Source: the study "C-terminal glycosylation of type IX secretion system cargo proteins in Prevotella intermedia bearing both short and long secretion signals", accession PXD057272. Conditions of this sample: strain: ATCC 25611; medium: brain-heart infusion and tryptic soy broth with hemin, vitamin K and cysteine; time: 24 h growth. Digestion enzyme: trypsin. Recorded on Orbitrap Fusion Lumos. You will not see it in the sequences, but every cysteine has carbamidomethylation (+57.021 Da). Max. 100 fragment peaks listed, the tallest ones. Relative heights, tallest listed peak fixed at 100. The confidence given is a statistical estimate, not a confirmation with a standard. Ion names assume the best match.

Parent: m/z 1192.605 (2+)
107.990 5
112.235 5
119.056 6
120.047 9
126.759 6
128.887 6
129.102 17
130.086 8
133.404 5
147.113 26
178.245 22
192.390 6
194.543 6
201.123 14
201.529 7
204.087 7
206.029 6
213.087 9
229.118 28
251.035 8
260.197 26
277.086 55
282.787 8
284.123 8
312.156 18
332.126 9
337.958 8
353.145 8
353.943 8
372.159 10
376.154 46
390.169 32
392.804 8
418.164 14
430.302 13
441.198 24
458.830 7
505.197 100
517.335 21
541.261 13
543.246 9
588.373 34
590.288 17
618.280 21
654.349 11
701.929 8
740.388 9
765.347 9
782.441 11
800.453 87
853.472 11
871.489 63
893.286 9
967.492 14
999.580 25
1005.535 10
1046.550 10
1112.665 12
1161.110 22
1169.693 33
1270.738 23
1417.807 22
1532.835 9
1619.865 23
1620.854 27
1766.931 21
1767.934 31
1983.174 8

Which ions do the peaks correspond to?
129.10  y1-18
130.09  y1-17
147.11  y1
201.12  a2
213.09  int(PD)
229.12  b2
260.20  y2
277.09  int(M[Oxidation]E)
284.12  int(APD)
312.16  b3-64
372.16  int(LM[Oxidation]E-18)
376.15  b3
390.17  int(LM[Oxidation]E)
430.30  y4
441.20  b4-64
505.20  b4
517.34  y5
541.26  int(PDASGL)
588.37  y6
590.29  a5
618.28  b5
765.35  b6
782.44  y8-18
800.45  y8
853.47  y9-18
871.49  y9
999.58  y10
1112.67  y11
1169.69  y12
1270.74  y13
1417.81  y14
1532.84  y15
1619.87  y16
1766.93  y17
1767.93  y17 M+1

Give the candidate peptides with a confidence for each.
DLM[Oxidation]EIFSDFTGLKAPDASGLLK, probability 99%

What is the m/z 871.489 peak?
Peak at m/z 871.489, assigned y9: the last 9 residues (APDASGLLK), charge 1+.

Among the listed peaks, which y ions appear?
y1, y2, y4, y5, y6, y8, y9, y10, y11, y12, y13, y14, y15, y16 and y17.

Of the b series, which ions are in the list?
b2, b3, b4, b5 and b6.

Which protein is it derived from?
M3 family peptidase (D2S45_04730, A0A424Z924), residues 690 to 711; it is shared, with other genes numbering 13.